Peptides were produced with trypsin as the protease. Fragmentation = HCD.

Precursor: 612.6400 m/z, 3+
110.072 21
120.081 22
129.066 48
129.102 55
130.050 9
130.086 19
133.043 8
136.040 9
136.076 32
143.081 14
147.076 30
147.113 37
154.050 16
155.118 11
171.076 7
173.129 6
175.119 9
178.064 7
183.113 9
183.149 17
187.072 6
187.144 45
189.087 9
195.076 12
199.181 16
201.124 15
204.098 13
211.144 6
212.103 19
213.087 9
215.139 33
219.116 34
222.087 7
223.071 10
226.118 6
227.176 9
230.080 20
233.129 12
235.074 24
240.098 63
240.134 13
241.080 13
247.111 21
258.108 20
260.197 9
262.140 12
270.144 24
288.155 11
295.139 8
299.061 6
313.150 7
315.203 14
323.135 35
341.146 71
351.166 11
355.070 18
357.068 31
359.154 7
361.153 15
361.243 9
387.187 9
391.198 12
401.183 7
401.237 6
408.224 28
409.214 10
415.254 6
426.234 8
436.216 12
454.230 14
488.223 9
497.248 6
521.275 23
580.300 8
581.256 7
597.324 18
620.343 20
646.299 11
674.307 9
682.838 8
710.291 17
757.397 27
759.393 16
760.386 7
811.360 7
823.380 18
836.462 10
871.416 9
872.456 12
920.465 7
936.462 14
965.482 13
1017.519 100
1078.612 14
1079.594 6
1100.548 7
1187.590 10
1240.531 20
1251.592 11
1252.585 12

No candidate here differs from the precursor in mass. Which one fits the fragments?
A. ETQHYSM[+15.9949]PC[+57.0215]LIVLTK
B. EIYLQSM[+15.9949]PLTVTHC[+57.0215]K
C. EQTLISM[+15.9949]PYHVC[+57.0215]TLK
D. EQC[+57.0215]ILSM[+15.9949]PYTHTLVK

EQTLISM[+15.9949]PYHVC[+57.0215]TLK, labeled C. b and y ions matched: 3 for A, 1 for B, 12 for C and 2 for D.

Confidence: confident, 99%
Annotation: 110.07 Imm-H, 129.10 y1-H2O, 130.09 y1-NH3, 133.04 Imm-C(cam), 136.08 Imm-Y, 147.11 y1, 240.10 b2-H2O, 241.08 b2-NH3, 258.11 b2, 260.20 y2, 341.15 b3-H2O, 359.15 b3, 361.15 int VC[+57.0215]T, 361.24 y3, 415.25 int TLIS, 454.23 b4-H2O, 497.25 int PYHV, 521.28 y4, 620.34 y5, 682.84 y11^2, 757.40 y6, 920.47 y7, 1017.52 y8, 1100.55 y9-CH4SO, 1187.59 y10-CH4SO, 1251.59 y10, 1252.59 y10 M+1